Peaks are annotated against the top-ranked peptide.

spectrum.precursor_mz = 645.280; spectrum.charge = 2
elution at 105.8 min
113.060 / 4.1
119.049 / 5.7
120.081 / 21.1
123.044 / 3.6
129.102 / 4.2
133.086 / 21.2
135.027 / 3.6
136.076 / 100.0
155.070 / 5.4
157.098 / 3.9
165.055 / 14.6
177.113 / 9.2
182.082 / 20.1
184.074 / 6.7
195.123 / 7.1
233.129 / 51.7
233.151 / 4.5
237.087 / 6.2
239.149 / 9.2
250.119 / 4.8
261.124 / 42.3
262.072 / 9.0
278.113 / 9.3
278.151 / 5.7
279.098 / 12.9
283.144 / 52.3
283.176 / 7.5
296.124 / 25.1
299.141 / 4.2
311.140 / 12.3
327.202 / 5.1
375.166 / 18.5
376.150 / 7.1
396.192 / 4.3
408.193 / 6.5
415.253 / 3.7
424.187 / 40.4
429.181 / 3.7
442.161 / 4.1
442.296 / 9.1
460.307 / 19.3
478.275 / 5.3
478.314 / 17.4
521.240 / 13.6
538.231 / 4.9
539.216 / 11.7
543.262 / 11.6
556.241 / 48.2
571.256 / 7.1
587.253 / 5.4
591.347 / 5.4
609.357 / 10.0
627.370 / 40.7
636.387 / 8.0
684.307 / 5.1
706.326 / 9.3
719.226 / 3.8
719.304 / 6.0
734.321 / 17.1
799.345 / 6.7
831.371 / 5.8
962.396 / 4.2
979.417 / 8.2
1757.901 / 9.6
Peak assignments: 182.082 (y1+ +Y); 296.124 (y2+ +N); 556.241 (y4+ +PY); 719.304 (y5+ +Y); 979.417 (y7+ +PY); 311.140 (b2+ +YF); 408.193 (b3+ +P); 571.256 (b4+ +Y); 734.321 (b5+ +Y); 831.371 (b6+ +P); 278.113 (y2-H2O+); 279.098 (y2-NH3+); 442.161 (y3-NH3+); 538.231 (y4-H2O+); 539.216 (y4-NH3+); 962.396 (y7-NH3+); 283.144 (a2+); 543.262 (a4+); 706.326 (a5+); 233.129 (int(PY-CO)); 261.124 (int(PY)); 375.166 (int(PYN)); 424.187 (int(PYY)); 521.240 (int(PYYP)); 587.253 (int(YYPY)); 684.307 (int(PYYPY)); 120.081 (F immonium); 136.076 (Y immonium)
First choice: YFPYYPYNY
ID confidence: near certain, 99%
Modifications: none; Share of listed intensity explained: 66%; Bonds covered: 7 of 8; Protein match: Plexin-C1 (PLXNC1, O60486); Residues: 245-253; Taxon: Homo sapiens; Precursor neutral mass: 1288.545 Da; Stretches of unproven order: Y1-F2

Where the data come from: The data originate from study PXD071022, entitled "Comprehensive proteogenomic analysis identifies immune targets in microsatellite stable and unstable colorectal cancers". Sample species: Homo sapiens. Was there a digestion step? No, the peptides were measured without protease treatment. What were the spectra measured on? Orbitrap Ascend.